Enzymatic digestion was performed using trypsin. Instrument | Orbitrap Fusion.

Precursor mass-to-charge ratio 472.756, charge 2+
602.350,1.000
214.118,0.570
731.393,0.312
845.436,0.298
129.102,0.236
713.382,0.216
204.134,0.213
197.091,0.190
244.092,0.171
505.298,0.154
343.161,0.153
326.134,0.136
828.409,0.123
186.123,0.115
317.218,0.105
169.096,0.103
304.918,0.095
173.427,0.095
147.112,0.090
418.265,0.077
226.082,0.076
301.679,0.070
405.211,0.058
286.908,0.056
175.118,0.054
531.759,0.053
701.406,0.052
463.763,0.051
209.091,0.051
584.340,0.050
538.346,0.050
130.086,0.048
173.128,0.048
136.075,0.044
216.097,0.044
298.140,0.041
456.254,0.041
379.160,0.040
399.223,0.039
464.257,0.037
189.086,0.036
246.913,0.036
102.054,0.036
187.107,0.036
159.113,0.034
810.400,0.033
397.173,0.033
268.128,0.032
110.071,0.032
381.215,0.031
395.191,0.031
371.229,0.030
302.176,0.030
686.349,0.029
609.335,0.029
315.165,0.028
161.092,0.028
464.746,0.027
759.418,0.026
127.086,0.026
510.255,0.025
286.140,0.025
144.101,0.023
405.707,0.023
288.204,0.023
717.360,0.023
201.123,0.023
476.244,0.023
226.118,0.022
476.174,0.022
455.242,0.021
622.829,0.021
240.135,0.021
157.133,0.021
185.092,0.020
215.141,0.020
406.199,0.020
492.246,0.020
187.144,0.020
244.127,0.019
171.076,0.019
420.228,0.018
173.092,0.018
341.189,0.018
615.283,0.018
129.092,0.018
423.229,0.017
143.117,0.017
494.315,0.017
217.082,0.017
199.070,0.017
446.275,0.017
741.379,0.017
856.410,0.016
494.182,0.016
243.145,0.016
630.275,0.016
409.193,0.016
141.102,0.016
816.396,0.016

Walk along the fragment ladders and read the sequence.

The precursor's neutral mass is 943.497 Da, given m/z 472.756 and charge 2+.

The y-ion series, read from the C-terminus, with a start of 19.018 (water plus a proton):
y1 147.112: +128.094 = K
y2 204.134: +57.022 = G
y3 317.218: +113.084 = L/I
y4 418.265: +101.047 = T
y5 505.298: +87.033 = S
y6 602.350: +97.052 = P
y7 731.393: +129.043 = E
y8 845.436: +114.043 = N
Going from the last y ion to the whole peptide (MH+): 99.07 = V

The b ions, taken from the N-terminus, build up from a proton (1.007):
b2 214.118: +213.111 = tentatively G + R, or N + V, order unknown
b3 343.161: +129.043 = E
b(n) 741.379: +398.218 = a gap that this step does not resolve
Last b ion to MH+ minus water: 185.12 = tentatively G + K, order unknown

The match is VNEPSTLGK (calculated mass 943.497 Da). The mass differences alone cannot distinguish L from I.

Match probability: 0.99
Peak identities: 102.054 -> E immonium, 129.102 -> y1-H2O, 130.086 -> y1-NH3, 147.112 -> y1, 161.092 -> internal ST-CO, 171.076 -> internal ST-H2O, 185.092 -> internal PS, 186.123 -> a2, 187.107 -> y2-NH3, 187.144 -> internal TL-CO, 189.086 -> internal ST, 197.091 -> b2-NH3, 201.123 -> y4-NH3++, 204.134 -> y2, 214.118 -> b2, 215.141 -> internal TL, 216.097 -> internal NE-CO, 226.082 -> internal NE-H2O, 244.092 -> internal NE, 268.128 -> internal PST-H2O, 286.140 -> internal PST, 301.679 -> y6++, 315.165 -> a3, 317.218 -> y3, 326.134 -> b3-NH3, 343.161 -> b3, 399.223 -> internal PSTL, 418.265 -> y4, 505.298 -> y5, 584.340 -> y6-H2O, 602.350 -> y6, 713.382 -> y7-H2O, 731.393 -> y7, 741.379 -> b7, 828.409 -> y8-NH3, 845.436 -> y8